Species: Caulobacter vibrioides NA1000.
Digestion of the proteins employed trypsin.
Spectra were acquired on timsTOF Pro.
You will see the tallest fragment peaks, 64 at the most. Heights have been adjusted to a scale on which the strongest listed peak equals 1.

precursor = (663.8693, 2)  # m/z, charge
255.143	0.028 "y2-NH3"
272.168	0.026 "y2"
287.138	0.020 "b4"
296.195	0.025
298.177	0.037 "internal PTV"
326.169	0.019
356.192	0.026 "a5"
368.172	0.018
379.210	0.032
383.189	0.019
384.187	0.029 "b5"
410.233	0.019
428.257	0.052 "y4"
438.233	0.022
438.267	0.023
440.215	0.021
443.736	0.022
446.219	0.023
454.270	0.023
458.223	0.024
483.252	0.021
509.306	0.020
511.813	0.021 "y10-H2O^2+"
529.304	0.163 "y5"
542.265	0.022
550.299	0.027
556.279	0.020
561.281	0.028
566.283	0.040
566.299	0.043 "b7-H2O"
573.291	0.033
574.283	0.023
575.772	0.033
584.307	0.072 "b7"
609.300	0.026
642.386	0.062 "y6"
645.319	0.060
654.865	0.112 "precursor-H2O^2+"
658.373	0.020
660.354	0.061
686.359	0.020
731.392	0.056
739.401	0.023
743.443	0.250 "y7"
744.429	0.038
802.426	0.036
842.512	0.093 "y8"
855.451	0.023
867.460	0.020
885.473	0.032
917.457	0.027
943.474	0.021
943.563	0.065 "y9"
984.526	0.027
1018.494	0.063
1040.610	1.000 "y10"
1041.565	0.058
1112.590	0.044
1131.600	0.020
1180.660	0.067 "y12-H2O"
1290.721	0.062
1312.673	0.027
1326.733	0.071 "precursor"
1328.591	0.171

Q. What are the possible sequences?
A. GAGTPTVTITGVPR, 99%

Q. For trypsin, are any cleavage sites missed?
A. No missed sites.